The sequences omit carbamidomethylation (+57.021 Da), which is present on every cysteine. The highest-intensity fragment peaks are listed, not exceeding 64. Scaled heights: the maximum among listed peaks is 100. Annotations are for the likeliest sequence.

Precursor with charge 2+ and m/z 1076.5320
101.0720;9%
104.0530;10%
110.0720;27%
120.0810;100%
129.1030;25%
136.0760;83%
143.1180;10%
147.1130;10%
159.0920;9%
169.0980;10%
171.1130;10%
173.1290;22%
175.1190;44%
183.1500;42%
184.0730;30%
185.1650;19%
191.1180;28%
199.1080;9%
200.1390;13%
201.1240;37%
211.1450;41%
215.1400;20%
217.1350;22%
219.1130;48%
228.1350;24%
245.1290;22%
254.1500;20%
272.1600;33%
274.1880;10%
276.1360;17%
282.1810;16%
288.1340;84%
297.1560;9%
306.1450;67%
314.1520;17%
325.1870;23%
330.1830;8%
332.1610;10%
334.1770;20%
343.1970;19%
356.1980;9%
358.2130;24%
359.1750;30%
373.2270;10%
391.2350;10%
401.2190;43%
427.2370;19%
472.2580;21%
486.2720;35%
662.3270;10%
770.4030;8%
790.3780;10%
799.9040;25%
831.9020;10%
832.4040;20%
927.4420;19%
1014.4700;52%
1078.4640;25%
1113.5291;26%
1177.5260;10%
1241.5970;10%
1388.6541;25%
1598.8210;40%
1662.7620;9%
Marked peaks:
- 101.0720: imm(Q)
- 104.0530: imm(M)
- 110.0720: imm(H)
- 120.0810: imm(F)
- 175.1190: y(1)
- 191.1180: a(2)
- 219.1130: b(2)
- 254.1500: internal-SLA-H2O
- 272.1600: internal-SLA
- 282.1810: internal-LAP
- 288.1340: b(3)-H2O
- 306.1450: b(3)
- 358.2130: internal-PLF
- 401.2190: b(4)-H2O
- 472.2580: b(5)-H2O
- 486.2720: internal-PLFQ
- 662.3270: y(6)-CH4SO
- 790.3780: y(7)-CH4SO
- 799.9040: y(14)-CH4SO^2
- 831.9020: y(14)^2
- 927.4420: y(8)-CH4SO
- 1014.4700: y(9)-CH4SO
- 1078.4640: y(9)
- 1177.5260: y(10)
- 1241.5970: y(11)-CH4SO
Candidate: AFSLAPLFQVSHQFAM(ox)GER, fairly high, 90%
Molecular formula: C98H146N26O27S
Cleavages seen: 6 of 18
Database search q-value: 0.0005
From protein: Mitochondrial import receptor subunit tom40 (tom40, P24391)
Taxon: Neurospora crassa
Observed mass: 2151.049 Da

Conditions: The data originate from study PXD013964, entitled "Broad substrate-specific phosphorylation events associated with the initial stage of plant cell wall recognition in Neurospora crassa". The sample material stems from Neurospora crassa. Enzyme used for proteolysis: trypsin. MS used: Q Exactive.